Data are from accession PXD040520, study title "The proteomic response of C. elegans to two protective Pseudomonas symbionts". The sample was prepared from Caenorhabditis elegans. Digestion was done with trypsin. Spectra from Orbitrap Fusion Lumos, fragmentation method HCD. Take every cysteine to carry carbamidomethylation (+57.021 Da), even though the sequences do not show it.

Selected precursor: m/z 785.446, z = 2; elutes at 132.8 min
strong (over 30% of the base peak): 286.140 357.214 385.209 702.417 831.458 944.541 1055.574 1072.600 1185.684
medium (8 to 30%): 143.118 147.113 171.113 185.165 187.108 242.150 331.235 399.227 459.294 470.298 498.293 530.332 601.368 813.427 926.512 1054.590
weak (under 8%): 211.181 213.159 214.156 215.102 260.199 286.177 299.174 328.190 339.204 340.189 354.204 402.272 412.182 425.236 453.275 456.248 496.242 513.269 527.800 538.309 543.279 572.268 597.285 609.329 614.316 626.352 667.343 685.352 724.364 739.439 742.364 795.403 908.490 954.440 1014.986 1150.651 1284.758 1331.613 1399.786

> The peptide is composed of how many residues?
The peptide has 16 residues.

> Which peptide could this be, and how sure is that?
GLDVIQLETAAGAAIK [very high, 99%]

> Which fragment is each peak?
- b_3, 286.140
- y_11, 1072.600
- y_10, 944.541
- y_9, 831.458
- y_12, 1185.684
- b_4, 385.209
- a_4, 357.214
- y_11-NH3, 1055.574
- y_8, 702.417
- y_5, 459.294
- y_6, 530.332
- y_7, 601.368
- b_2, 171.113
- IQ internal, 242.150
- DV-CO internal, 187.108
- y_11-H2O, 1054.590
- y_3, 331.235
- b_5, 498.293
- a_2, 143.118
- a_5, 470.298
- VI-CO internal, 185.165
- y_1, 147.113
- DV internal, 215.102
- y_14, 1399.786
- b_6, 626.352
- y_11-H2O 2+, 527.800
- y_4, 402.272
- y_13, 1284.758
- y_2, 260.199
- VI internal, 213.159
- LDV internal, 328.190
- b_6-NH3, 609.329
- IQ-CO internal, 214.156
- b_7, 739.439
- DVIQ internal, 456.248

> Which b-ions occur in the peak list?
b2, b3, b4, b5, b6 and b7.